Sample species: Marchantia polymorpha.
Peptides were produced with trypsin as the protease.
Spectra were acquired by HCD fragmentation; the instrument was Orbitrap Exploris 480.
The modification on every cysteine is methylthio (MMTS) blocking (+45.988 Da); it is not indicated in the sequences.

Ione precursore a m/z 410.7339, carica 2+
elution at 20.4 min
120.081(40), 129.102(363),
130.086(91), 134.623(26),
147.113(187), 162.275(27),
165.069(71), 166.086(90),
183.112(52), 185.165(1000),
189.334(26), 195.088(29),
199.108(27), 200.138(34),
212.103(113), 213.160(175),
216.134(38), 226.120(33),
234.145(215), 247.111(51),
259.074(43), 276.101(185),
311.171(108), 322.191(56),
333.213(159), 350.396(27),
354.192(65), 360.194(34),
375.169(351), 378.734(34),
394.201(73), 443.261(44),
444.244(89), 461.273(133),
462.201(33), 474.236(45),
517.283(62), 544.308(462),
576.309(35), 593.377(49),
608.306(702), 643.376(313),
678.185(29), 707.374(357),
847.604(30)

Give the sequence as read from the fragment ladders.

The precursor ion (m/z 410.7339, charge 2+) has a neutral mass of 819.453 Da.

The y-ion series, read from the C-terminus, with a start of 19.018 (water plus a proton):
y1 147.113: +128.095 = K
y2 234.145: +87.032 = S
y3 333.213: +99.068 = V
y4 461.273: +128.060 = Q
y5 608.306: +147.033 = M(+15.99)
y6 707.374: +99.068 = V
From the end of the y ladder to the whole peptide (MH+): 113.09 = L/I

The b ladder begins at 1.007 (a proton) and is read from the N-terminus:
b2 213.160: +212.153 = perhaps L/I + V (order unknown)
b3 360.194: +147.034 = M(+15.99)

The matching sequence is LVM[+15.9949]QVSK, which has a calculated mass of 819.452 Da. Note that the steps do not separate L from I.

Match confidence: 99%
Identified fragments: y1-H2O 129.10, y1-NH3 130.09, y1 147.11, a2 185.17, b2 213.16, y2-H2O 216.13, y2 234.15, int VM[+15.9949] 247.11, int M[+15.9949]Q 276.10, y6-CH4SO++ 322.19, y3 333.21, y6++ 354.19, b3 360.19, int VM[+15.9949]Q 375.17, precursor-CH4SO++ 378.73, y4-H2O 443.26, y4-NH3 444.24, y4 461.27, int M[+15.9949]QVS 462.20, int VM[+15.9949]QV 474.24, y5-CH4SO 544.31, y5 608.31, y6-CH4SO 643.38, y6 707.37